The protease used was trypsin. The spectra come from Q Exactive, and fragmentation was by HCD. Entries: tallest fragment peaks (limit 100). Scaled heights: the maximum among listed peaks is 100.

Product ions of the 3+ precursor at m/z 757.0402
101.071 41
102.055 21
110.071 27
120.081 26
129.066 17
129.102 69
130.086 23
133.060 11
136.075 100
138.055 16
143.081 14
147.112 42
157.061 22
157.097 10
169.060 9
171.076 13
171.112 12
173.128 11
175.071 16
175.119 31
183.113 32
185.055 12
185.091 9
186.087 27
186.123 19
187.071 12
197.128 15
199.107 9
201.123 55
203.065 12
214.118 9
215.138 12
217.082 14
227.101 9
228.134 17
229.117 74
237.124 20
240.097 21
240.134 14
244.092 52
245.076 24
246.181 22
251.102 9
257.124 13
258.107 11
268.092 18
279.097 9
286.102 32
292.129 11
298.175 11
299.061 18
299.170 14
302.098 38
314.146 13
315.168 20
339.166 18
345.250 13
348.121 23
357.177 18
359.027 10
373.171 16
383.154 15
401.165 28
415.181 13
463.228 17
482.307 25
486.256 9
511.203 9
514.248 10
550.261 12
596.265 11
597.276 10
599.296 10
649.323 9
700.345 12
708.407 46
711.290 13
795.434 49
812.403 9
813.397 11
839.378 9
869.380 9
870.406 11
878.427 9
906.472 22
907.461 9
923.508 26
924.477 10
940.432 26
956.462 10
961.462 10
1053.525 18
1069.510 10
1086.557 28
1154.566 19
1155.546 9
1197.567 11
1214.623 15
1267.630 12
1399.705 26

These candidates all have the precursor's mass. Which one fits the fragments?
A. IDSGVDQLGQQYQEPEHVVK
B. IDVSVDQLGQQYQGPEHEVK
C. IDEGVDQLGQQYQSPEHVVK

C, i.e. IDEGVDQLGQQYQSPEHVVK. The matched b and y ions number 8 for A, 5 for B and 17 for C.

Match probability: 0.99
Peak annotations:
147.112	y1
246.181	y2
345.250	y3
173.128	y3²⁺
482.307	y4
708.407	y6
795.434	y7
923.508	y8
1086.557	y9
1214.623	y10
1399.705	y12
700.345	y12²⁺
878.427	y15²⁺
229.117	b2
415.181	b4
514.248	b5
870.406	b8
129.102	y1-H2O
130.086	y1-NH3
906.472	y8-NH3
1069.510	y9-NH3
1197.567	y10-NH3
599.296	y10-NH3²⁺
812.403	y14-NH3²⁺
201.123	a2
486.256	a5
299.170	internal QLG
302.098	internal DEG
314.146	internal GQQ
357.177	internal DQL
401.165	internal DEGV
463.228	internal PEHV
101.071	Q immonium
102.055	E immonium
110.071	H immonium
136.075	Y immonium